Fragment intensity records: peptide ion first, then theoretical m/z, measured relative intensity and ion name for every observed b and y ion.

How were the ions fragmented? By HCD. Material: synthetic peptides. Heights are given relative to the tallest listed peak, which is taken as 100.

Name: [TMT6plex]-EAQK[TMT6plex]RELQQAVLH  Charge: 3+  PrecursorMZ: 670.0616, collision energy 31
156.0768,100.0 "y1+"
269.1608,25.0 "y2+"
721.4300,6.2 "b8++"
785.4593,15.6 "b9++"
820.9778,65.6 "b10++"
870.5121,93.8 "b11++"
927.0541,78.1 "b12++"

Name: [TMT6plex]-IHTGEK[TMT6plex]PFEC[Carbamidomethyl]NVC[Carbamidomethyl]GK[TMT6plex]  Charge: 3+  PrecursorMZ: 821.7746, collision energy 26
343.2543,52.0 "b1+"
376.2757,25.0 "y1+"
433.2972,23.0 "y2+"
480.3132,23.0 "b2+"
562.8450,52.0 "b6++"
581.3608,12.0 "b3+"
593.3278,50.0 "y3+"
638.3823,9.0 "b4+"
670.3204,10.0 "y9++"
684.9056,18.0 "b8++"
692.3962,25.0 "y4+"
749.4269,34.0 "b9++"
767.4249,18.0 "b5+"
806.4392,12.0 "y5+"
829.4423,10.0 "b10++"
848.9494,34.0 "y10++"
886.4637,27.0 "b11++"
913.4707,13.0 "y11++"
935.9979,30.0 "b12++"
941.9814,33.0 "y12++"
966.4698,24.0 "y6+"
992.5052,45.0 "y13++"
1061.0347,100.0 "y14++"
1095.5125,10.0 "y7+"
1339.6337,28.0 "y9+"

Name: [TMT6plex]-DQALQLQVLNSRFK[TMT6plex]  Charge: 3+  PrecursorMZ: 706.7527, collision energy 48
340.2263,2.0 "y3++"
345.1971,98.0 "b1+"
376.2757,42.0 "y1+"
383.7423,2.0 "y4++"
473.2557,76.0 "b2+"
497.3058,1.0 "y6++"
523.3442,24.0 "y2+"
544.2928,100.0 "b3+"
657.3769,50.0 "b4+"
679.4453,1.0 "y3+"
731.4406,1.0 "y10++"
766.4773,2.0 "y4+"
785.4355,44.0 "b5+"
880.5202,5.0 "y5+"
898.5195,9.0 "b6+"
993.6043,4.0 "y6+"
1026.5781,5.0 "b7+"
1092.6727,3.0 "y7+"
1125.6465,1.0 "b8+"
1220.7313,2.0 "y8+"
1333.8153,2.0 "y9+"

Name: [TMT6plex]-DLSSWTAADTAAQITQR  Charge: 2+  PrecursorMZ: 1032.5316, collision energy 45
175.1190,35.0 "y1+"
303.1775,5.0 "y2+"
345.1971,100.0 "b1+"
404.2252,6.0 "y3+"
458.2812,23.0 "b2+"
517.3093,15.0 "y4+"
545.3132,28.0 "b3+"
632.3453,24.0 "b4+"
645.3679,3.0 "y5+"
716.4050,4.0 "y6+"
787.4421,4.0 "y7+"
818.4246,6.0 "b5+"
888.4897,14.0 "y8+"
919.4723,8.0 "b6+"
990.5094,5.0 "b7+"
1176.5735,3.0 "b9+"
1246.6385,2.0 "y12+"

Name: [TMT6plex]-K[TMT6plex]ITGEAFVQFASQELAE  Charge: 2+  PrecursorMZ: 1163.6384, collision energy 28
148.0604,1.0 "y1+"
219.0975,2.0 "y2+"
461.2242,3.0 "y4+"
587.4281,3.0 "b1+"
589.2828,3.0 "y5+"
652.9026,4.0 "b8++"
676.3148,4.0 "y6+"
700.5121,3.0 "b2+"
716.9318,16.0 "b9++"
747.3519,4.0 "y7+"
790.4661,19.0 "b10++"
801.5599,3.0 "b3+"
825.9846,32.0 "b11++"
858.5813,1.0 "b4+"
869.5006,15.0 "b12++"
894.4203,3.0 "y8+"
933.5299,19.0 "b13++"
987.6239,5.0 "b5+"
998.0512,100.0 "b14++"
1022.4789,3.0 "y9+"
1054.5933,62.0 "b15++"
1058.6610,5.0 "b6+"
1090.1118,44.0 "b16++"
1121.5474,2.0 "y10+"
1205.7294,8.0 "b7+"
1304.7979,14.0 "b8+"
1432.8564,9.0 "b9+"
1579.9248,4.0 "b10+"
1650.9619,5.0 "b11+"
1737.9940,1.0 "b12+"

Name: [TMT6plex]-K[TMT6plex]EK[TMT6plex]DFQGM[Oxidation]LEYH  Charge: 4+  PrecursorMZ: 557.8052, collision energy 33
156.0768,100.0 "y1+"
294.2177,1.0 "b1++"
319.1401,29.0 "y2+"
358.7390,2.0 "b2++"
396.9234,48.0 "b4+++"
445.9462,5.0 "b5+++"
448.1827,2.0 "y3+"
488.6324,12.0 "b6+++"
507.6395,23.0 "b7+++"
556.6513,41.0 "b8+++"
561.2667,2.0 "y4+"
594.3460,18.0 "b9+++"
594.8814,8.0 "b4++"
637.3602,39.0 "b10+++"
668.4156,2.0 "b5++"
691.7147,10.0 "b11+++"
732.4449,4.0 "b6++"
760.9556,4.0 "b7++"
834.4733,5.0 "b8++"
891.0154,2.0 "b9++"
955.5367,4.0 "b10++"

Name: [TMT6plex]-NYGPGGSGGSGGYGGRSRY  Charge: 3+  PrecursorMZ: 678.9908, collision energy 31
182.0812,5.4 "y1+"
291.1613,2.7 "y4++"
319.6721,2.7 "y5++"
338.1823,5.4 "y2+"
344.2131,8.1 "b1+"
348.1828,8.1 "y6++"
425.2143,16.2 "y3+"
429.7145,5.4 "y7++"
458.2252,8.1 "y8++"
486.7359,18.9 "y9++"
507.2765,35.1 "b2+"
530.2520,10.8 "y10++"
558.7627,10.8 "y11++"
564.2979,100.0 "b3+"
587.2734,18.9 "y12++"
630.7894,16.2 "y13++"
659.3002,18.9 "y14++"
687.8109,10.8 "y15++"
695.3583,5.4 "y6+"
718.3721,29.7 "b5+"
736.3373,40.5 "y16++"
764.8480,43.2 "y17++"
775.3936,35.1 "b6+"
805.8791,27.0 "b16++"
846.3797,16.2 "y18++"
849.3951,5.4 "b17++"
862.4257,21.6 "b7+"
919.4471,13.5 "b8+"
976.4686,16.2 "b9+"
1063.5006,8.1 "b10+"
1177.5436,8.1 "b12+"

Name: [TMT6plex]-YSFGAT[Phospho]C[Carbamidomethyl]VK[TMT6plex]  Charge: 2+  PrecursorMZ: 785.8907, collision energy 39
376.2757,100.0 "y1+"
393.2336,71.0 "b1+"
475.3441,25.0 "y2+"
480.2656,58.0 "b2+"
627.3340,26.0 "b3+"
635.3748,39.0 "y3+"
684.3555,37.0 "b4+"
755.3926,20.0 "b5+"